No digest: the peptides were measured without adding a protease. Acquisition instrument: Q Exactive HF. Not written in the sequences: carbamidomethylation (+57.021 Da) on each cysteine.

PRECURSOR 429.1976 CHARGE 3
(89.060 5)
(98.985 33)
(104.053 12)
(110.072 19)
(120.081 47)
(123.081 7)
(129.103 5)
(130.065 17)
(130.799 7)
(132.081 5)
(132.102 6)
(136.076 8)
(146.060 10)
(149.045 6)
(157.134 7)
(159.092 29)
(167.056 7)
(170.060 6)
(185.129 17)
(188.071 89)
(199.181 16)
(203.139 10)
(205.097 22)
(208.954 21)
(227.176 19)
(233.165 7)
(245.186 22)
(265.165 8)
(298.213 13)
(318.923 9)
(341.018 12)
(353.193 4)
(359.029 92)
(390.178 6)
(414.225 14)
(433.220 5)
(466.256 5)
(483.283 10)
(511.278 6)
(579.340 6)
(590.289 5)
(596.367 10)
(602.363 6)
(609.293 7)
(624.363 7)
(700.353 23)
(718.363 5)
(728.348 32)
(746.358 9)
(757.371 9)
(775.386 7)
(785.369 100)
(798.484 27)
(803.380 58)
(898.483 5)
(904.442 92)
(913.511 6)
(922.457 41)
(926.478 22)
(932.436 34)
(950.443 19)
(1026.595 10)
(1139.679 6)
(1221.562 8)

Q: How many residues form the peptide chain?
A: The peptide is 11 residues long.

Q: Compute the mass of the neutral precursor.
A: A neutral mass of 1284.571 Da follows from (m/z − 1.00728) × 3.

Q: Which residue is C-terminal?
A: That is tryptophan (W).

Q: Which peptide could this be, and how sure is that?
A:
- EALHASHGFMW	0.99

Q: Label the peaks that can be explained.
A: 205.097 = y1 | 609.293 = b6 | 746.358 = b7 | 803.380 = b8 | 950.443 = b9 | 433.220 = b4-H2O | 728.348 = b7-H2O | 785.369 = b8-H2O | 932.436 = b9-H2O | 718.363 = a7 | 775.386 = a8 | 922.457 = a9 | 104.053 = imm. M | 110.072 = imm. H | 120.081 = imm. F | 159.092 = imm. W

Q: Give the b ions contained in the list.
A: b6, b7, b8 and b9.